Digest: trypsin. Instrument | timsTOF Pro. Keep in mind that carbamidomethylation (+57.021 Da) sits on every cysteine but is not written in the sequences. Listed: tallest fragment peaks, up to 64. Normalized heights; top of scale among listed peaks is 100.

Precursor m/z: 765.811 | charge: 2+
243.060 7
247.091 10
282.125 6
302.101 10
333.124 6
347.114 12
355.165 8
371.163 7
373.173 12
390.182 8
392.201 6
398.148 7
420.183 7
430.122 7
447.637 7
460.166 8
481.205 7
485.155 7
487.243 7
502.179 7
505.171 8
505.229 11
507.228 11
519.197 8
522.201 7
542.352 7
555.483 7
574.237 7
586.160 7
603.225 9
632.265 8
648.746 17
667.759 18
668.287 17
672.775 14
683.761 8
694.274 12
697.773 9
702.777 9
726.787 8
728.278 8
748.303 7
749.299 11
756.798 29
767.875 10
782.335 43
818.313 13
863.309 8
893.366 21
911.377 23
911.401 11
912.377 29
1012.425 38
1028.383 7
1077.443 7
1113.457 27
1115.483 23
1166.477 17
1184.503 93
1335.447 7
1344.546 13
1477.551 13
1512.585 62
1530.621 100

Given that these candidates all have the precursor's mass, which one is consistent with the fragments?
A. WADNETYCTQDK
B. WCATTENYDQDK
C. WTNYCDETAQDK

Answer: B

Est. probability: 0.99
Explained peaks: CAT internal (333.124) | b2 (347.114) | y3-NH3 (373.173) | y4 (505.229) | b4 (519.197) | y5 (668.287) | y11 2+ (672.775) | b6 (749.299) | p-H2O 2+ (756.798) | y6 (782.335) | y7-H2O (893.366) | y7 (911.377) | y8 (1012.425) | y9 (1113.457) | y10-H2O (1166.477) | y10 (1184.503) | y11 (1344.546) | p (1530.621)